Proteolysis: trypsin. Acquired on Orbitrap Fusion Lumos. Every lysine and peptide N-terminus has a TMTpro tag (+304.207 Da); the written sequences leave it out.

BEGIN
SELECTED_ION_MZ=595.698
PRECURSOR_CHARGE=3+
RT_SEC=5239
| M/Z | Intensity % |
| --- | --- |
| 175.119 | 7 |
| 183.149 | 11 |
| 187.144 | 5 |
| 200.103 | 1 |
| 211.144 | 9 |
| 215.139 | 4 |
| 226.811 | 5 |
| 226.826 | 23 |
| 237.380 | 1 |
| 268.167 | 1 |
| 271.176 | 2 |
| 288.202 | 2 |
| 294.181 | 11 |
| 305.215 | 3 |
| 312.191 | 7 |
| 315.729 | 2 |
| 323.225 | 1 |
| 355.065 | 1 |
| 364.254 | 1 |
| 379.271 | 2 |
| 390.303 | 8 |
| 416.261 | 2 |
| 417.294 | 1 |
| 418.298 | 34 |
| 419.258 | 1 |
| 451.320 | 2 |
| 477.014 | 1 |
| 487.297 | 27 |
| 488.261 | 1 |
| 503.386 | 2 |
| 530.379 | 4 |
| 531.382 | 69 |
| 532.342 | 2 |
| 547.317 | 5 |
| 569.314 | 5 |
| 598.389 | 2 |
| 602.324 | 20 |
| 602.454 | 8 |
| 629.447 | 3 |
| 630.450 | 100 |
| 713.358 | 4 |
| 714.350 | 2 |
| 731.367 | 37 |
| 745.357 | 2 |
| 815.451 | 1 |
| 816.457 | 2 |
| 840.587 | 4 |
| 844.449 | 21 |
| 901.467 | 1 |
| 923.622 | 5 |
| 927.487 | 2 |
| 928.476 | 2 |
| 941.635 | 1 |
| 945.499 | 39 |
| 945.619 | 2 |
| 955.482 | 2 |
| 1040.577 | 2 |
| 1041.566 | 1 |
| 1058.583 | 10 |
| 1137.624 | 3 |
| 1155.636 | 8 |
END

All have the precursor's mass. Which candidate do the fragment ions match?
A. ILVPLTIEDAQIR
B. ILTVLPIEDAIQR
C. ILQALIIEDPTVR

A, namely ILVPLTIEDAQIR. Matching the b and y ions to the spectrum gives 15 for A, 9 for B and 3 for C.

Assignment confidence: firm
Assignments: 175.119: y1, 183.149: internal PL-CO, 187.144: internal LT-CO, 200.103: internal AQ, 211.144: internal PL, 215.139: internal LT, 271.176: y2-NH3, 288.202: y2, 294.181: internal PLT-H2O, 305.215: whole tag, 312.191: internal PLT, 390.303: a1, 416.261: y3, 418.298: b1, 487.297: y4, 503.386: a2, 531.382: b2, 569.314: y10-H2O++, 602.324: y5, 602.454: a3, 630.450: b3, 713.358: y6-H2O, 731.367: y6, 840.587: b5, 844.449: y7, 923.622: b6-H2O, 927.487: y8-H2O, 928.476: y8-NH3, 941.635: b6, 945.499: y8, 1040.577: y9-H2O, 1058.583: y9, 1137.624: y10-H2O, 1155.636: y10